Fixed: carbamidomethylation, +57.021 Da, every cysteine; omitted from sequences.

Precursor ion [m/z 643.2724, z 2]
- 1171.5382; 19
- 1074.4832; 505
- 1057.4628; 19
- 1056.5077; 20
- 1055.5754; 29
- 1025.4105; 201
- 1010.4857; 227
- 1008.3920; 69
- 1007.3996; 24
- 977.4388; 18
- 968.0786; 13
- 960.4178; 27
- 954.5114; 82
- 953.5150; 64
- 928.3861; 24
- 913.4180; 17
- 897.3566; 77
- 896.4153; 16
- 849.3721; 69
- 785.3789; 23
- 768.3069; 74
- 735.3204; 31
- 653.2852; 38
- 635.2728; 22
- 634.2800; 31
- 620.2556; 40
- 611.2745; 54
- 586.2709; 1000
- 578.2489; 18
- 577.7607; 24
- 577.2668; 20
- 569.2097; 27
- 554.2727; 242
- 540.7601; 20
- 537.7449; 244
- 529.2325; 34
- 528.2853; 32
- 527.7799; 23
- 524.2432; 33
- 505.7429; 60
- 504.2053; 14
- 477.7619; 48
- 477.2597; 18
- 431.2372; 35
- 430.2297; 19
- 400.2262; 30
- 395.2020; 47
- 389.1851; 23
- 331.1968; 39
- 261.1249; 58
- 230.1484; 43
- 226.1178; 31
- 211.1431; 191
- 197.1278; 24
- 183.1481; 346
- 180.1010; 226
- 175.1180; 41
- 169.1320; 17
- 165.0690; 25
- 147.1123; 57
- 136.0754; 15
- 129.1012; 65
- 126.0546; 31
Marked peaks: y1 +R (175.12), y3 +GY (395.20), y4 +E (524.24), y5 +E (653.29), y6 +D (768.31), y7 +E (897.36), y8 +Q (1025.41), b2 +LM(ox) (261.12), b3 +Q (389.19), y5-18 (635.27), y8-18 (1007.40), y8-17 (1008.39), y8-18^2 (504.21), b2-64 (197.13), Imm-Y (136.08)
First choice: LM(ox)QEDEEGYR, 0.90
Molecular formula: C52H80N14O22S
Mass error: +0.8 ppm
Explained intensity: 15%
Bonds covered: 7 of 9
Protein: SWI/SNF chromatin remodeling complex core catalytic subunit swsn-4 (swsn-4, G5EF53)
Order not fixed by the main ion series: L1-M2, G8-Y9

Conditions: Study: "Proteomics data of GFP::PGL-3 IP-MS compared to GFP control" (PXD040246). The origin of the sample is Caenorhabditis elegans. Sample conditions: material: embryos; treatment: heat stress (26 °C); extract: GFP-Trap immunoprecipitation. The protein sample was treated with trypsin for digestion. Fragmentation by HCD; spectra measured on Orbitrap Exploris 480.